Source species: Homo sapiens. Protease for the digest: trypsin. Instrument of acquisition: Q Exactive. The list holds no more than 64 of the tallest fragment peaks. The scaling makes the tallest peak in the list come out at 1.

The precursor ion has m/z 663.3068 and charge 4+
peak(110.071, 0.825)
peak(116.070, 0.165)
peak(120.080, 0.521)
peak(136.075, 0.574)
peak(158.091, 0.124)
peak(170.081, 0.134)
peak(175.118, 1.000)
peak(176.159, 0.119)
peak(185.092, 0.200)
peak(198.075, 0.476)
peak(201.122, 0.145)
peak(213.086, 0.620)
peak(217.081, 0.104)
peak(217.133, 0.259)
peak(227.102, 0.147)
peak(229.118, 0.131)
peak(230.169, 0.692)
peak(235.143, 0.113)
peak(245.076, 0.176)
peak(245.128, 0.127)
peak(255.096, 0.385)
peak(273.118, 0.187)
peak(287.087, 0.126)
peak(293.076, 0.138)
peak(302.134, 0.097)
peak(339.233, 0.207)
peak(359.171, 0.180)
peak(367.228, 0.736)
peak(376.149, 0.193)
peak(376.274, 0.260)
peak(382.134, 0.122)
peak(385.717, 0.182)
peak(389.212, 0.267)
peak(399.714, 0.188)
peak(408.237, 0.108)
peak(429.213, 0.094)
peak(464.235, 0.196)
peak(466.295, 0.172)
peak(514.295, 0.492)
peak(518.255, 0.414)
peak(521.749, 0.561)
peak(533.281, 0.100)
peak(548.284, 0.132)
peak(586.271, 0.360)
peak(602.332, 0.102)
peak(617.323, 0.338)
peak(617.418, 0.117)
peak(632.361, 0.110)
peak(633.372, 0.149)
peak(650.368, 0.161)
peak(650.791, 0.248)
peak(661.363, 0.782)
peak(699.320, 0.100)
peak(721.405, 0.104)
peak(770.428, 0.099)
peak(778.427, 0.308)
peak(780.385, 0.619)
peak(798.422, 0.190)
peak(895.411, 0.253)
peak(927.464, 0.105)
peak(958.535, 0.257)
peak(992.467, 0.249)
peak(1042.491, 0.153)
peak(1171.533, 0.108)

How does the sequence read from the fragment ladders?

The precursor at m/z 663.3068, charge 4+, has a neutral mass of 2649.198 Da.

The y ladder begins at 19.018 (water plus a proton) and is read from the C-terminus:
y1 175.118: +156.100 = R
y3 389.212: +214.094 = possibly D + V
y4 518.255: +129.043 = E
y5 617.323: +99.068 = V
y6 780.385: +163.062 = Y
y7 895.411: +115.026 = D
y8 992.467: +97.056 = P
From the last y ion to the whole peptide (MH+): 1657.74 = a stretch that the mass alone does not identify

Take a proton (1.007) as the start and read the b series from the N-terminus:
b1 367.228: +366.221 = H with the terminal +229.16
b2 514.295: +147.067 = F
b3 661.363: +147.068 = F
b4 798.422: +137.059 = H
b5 927.464: +129.042 = E
b6 1042.491: +115.027 = D
b7 1171.533: +129.042 = E

Across the two ladders, b 1171.533 to the complement of y 992.467: 487.21 = a stretch that the mass alone does not identify

These steps get as far as [TMT6plex]-HFFHEDE<gap 487.21>PDYVE<gap 214.094>R, leaving the gaps open.

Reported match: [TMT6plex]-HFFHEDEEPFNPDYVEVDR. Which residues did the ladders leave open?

487.21 = EPFN (calculated 487.207)
214.094 = VD (calculated 214.095)
Whole peptide: calculated 2649.197 Da, measured 2649.198.

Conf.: 99%
Peak labels: {"y1": 175.118, "y3": 389.212, "y4": 518.255, "y5": 617.323, "y6": 780.385, "y7": 895.411, "y8": 992.467, "b1": 367.228, "b2": 514.295, "b3": 661.363, "b4": 798.422, "b4(2+)": 399.714, "b5": 927.464, "b5(2+)": 464.235, "b6": 1042.491, "b6(2+)": 521.749, "b7": 1171.533, "b7(2+)": 586.271, "b8(2+)": 650.791, "b9(2+)": 699.320, "y1-NH3": 158.091, "y2-NH3": 273.118, "a1": 339.233, "a3": 633.372, "a4": 770.428, "int PD-CO": 185.092, "int VE-CO": 201.122, "int PD": 213.086, "int ED-CO": 217.081, "int PF-CO": 217.133, "int EP": 227.102, "int VE": 229.118, "int ED": 245.076, "int PF": 245.128, "int PFN": 359.171, "int PDY": 376.149, "int HED": 382.134, "imm H": 110.071, "imm F": 120.080, "imm Y": 136.075, "intact tag": 230.169}